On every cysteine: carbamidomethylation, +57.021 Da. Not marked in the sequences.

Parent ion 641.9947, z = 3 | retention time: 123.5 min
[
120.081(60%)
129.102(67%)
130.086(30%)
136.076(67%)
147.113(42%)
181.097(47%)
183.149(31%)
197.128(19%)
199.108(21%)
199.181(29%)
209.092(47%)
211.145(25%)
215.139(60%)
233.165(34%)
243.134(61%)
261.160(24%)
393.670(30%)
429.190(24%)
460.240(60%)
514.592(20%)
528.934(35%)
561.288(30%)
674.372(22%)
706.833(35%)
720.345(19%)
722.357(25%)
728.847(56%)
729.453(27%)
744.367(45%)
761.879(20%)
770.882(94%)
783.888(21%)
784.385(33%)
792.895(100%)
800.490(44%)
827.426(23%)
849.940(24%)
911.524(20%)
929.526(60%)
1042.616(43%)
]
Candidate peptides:
1. EPLPSLEAVYLITPSEK with a potassium ion in place of a proton (+37.956 Da) (unlocalised)	0.40
2. other	0.60
Observed mass: 1922.962 Da
Ion assignments: 129.102 y(1)-H2O+; 130.086 y(1)-NH3+; 136.076 immonium Y; 147.113 y(1)+; 199.108 a(2)+; 209.092 b(2)-H2O+; 460.240 y(4)+; 528.934 y(14)+++; 561.288 y(5)+; 674.372 y(6)+; 744.367 y(13)++; 783.888 y(14)-H2O++; 784.385 y(14)-NH3++; 792.895 y(14)++

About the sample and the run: Sample from Bos taurus. The sample: material: rod outer segment membranes. The peptides result from digestion with trypsin. Data were collected with HCD fragmentation on Orbitrap Exploris 480.